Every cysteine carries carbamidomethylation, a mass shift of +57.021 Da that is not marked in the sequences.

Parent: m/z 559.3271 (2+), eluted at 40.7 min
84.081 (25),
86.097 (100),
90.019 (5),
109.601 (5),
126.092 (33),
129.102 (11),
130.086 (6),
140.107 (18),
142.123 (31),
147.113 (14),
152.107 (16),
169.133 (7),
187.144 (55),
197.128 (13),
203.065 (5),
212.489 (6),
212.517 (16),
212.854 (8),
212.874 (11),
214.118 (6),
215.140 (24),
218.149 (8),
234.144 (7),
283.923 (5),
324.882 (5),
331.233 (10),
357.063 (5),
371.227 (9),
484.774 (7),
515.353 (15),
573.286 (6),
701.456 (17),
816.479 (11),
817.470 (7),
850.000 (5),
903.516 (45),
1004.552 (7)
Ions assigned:
y1 +K 147.113
y2 +A 218.149
y3 +L 331.233
y4 +K[+56.0262] 515.353
y6 +SV 701.456
y7 +D 816.479
y8 +S 903.516
y9 +T 1004.552
b2 +LT 215.140
y1-H2O 129.102
y1-NH3 130.086
b2-H2O 197.128
a2 187.144
int(SD) 203.065
int(SVK[+56.0262]) 371.227
imm. K-NH3 84.081
imm. L/I 86.097
Proposed sequence: LTSDSVK[+56.0262]LAK (0.90)
PTMs: propionylation on K7
Monoisotopic mass: 1116.6390 Da
Error: +0.5 ppm
Bonds covered: 8 of 9

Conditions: Sample: Mus musculus. Experimental condition: strain: 3T3-L1; material: differentiating adipocyte cells; extract: acetyl-lysine peptide immunoaffinity enrichment. The peptides come from proteins digested with trypsin. Run on Q Exactive HF.